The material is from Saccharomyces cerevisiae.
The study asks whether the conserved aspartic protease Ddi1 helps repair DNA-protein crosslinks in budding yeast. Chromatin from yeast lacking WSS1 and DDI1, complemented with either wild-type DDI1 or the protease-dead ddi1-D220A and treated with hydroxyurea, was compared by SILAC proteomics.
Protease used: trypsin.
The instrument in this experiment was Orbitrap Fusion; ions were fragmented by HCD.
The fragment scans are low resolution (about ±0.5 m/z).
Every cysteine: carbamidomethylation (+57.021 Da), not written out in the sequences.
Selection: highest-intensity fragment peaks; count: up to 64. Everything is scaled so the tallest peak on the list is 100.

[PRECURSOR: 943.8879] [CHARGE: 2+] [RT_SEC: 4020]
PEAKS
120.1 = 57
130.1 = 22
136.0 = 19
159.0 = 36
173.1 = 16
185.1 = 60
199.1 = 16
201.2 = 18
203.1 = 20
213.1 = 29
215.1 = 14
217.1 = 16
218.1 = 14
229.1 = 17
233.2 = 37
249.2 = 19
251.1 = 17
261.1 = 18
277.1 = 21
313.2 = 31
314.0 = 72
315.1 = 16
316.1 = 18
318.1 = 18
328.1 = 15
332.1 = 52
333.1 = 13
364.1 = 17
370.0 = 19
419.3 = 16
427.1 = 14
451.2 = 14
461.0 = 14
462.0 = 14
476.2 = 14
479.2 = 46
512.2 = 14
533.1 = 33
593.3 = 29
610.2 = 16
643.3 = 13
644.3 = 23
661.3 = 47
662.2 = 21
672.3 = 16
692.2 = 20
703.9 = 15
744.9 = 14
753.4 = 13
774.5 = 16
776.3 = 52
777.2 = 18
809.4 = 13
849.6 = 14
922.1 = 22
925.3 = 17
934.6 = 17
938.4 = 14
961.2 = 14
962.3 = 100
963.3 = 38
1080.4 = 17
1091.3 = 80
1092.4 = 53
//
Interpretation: DSEFMWEWDQGYQR[Label:13C(6)15N(4)] (prob. 0.99)
Mods: a heavy SILAC label on R14
Molecular formula: C78[13C]6H109N17[15N]4O27S
Calculated monoisotopic mass: 1885.7605 Da
Share of listed intensity explained: 57%
Cleavages seen: 12 of 13
Species: Saccharomyces cerevisiae
Observed mass: 1885.761 Da
Stretches of unproven order: D1-S2
Explained peaks:
Imm-F: 120.1
Imm-Y: 136.0
Imm-W: 159.0
y1: 185.1
b2: 203.1
y2: 313.2
b3-H2O: 314.0
b3: 332.1
a4: 451.2
y3: 476.2
b4: 479.2
y4: 533.1
b5: 610.2
y5-H2O: 643.3
y5-NH3: 644.3
y5: 661.3
y5 M+1: 662.2
y6: 776.3
y6 M+1: 777.2
b7: 925.3
y7: 962.3
y7 M+1: 963.3
y8: 1091.3
y8 M+1: 1092.4